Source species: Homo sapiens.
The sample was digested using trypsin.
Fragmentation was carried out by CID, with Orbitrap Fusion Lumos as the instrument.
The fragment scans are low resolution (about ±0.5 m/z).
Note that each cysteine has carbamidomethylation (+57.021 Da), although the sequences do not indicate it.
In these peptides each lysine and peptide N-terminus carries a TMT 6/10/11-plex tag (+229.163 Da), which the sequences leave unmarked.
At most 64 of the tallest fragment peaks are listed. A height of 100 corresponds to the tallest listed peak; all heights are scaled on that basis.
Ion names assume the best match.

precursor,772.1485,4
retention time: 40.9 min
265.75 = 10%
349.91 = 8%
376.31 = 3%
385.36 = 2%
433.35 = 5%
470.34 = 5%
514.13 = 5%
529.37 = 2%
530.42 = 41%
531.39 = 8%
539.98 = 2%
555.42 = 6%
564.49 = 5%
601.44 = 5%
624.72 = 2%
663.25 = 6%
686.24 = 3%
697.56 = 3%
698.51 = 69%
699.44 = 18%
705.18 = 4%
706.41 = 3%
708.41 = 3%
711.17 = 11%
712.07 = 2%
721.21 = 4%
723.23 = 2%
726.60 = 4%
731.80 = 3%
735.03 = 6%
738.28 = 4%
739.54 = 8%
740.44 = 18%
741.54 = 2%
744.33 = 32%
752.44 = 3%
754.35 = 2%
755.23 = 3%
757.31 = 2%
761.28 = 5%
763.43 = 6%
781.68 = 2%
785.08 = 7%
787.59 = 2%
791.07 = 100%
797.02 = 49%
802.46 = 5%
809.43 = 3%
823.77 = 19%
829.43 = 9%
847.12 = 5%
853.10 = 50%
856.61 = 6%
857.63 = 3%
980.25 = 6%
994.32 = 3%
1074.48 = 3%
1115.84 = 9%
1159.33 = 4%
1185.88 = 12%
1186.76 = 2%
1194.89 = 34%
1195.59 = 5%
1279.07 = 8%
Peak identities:
376.31  y(1)+ +K
433.35  y(2)+ +G
530.42  y(3)+ +P
265.75  y(3)++
601.44  y(4)+ +A
698.51  y(5)+ +P
349.91  y(5)++
385.36  y(6)++ +A
856.61  y(7)+ +S
980.25  y(18)++
802.46  b(7)+
470.34  b(8)++ +H
564.49  b(10)++ +ST
726.60  b(13)++ +PNL
755.23  b(14)++ +G
823.77  b(15)++ +H
994.32  b(18)++ +PED
711.17  b(20)+++ +SG
1115.84  b(21)++ +V
744.33  b(21)+++
1159.33  b(22)++ +S
1194.89  b(23)++ +A
797.02  b(23)+++
829.43  b(24)+++ +P
1279.07  b(25)++ +A
853.10  b(25)+++
1185.88  b(23)-H2O++
531.39  y(3)+ iso1
699.44  y(5)+ iso1
857.63  y(7)+ iso1
Peptide call: AQASGSAHSTPNLGHPEDSGVSAPAPGK, probability 0.99
Calculated mass: 3084.5630 Da
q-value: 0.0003
Protein's organism: Homo sapiens
Order not fixed by the main ion series: A1-A7, S9-T10, P11-L13, P16-D18, S19-G20